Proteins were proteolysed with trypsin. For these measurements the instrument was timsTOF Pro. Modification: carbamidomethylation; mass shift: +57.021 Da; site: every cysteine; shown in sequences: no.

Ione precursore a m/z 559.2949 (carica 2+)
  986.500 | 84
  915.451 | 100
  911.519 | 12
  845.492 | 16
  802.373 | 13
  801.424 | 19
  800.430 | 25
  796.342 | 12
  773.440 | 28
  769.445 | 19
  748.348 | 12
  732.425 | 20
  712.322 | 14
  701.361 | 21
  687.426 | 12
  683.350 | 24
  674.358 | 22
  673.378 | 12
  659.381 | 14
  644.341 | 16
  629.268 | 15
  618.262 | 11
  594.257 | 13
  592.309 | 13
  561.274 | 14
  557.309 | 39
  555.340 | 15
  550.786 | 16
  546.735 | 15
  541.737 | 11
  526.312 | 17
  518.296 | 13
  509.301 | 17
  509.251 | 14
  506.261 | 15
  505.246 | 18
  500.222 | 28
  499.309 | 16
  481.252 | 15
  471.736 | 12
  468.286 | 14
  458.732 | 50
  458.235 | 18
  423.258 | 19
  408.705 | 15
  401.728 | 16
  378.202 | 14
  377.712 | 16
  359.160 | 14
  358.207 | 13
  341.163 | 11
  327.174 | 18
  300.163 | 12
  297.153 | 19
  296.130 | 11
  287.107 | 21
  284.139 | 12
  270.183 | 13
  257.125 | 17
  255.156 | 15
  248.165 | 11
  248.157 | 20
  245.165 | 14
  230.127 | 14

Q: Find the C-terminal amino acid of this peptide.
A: L/I = leucine or isoleucine.

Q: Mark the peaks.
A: 557.309: b5 | 644.341: b6 +S | 701.361: b7 +G | 800.430: b8 +V | 915.451: b9 +D | 458.235: b9^2+ | 986.500: b10 +A | 683.350: b7-H2O | 550.786: prec-NH3^2+ | 359.160: internal SGVD

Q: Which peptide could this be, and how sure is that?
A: IRTGESGVDAI
Estimated confidence: near certain, 99%
Next best: none found

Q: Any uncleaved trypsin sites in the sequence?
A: 1 skipped, after R2.

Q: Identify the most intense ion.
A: The annotation at m/z 915.451 is b9, which stands for the first 9 residues (IRTGESGVD), charge 1+.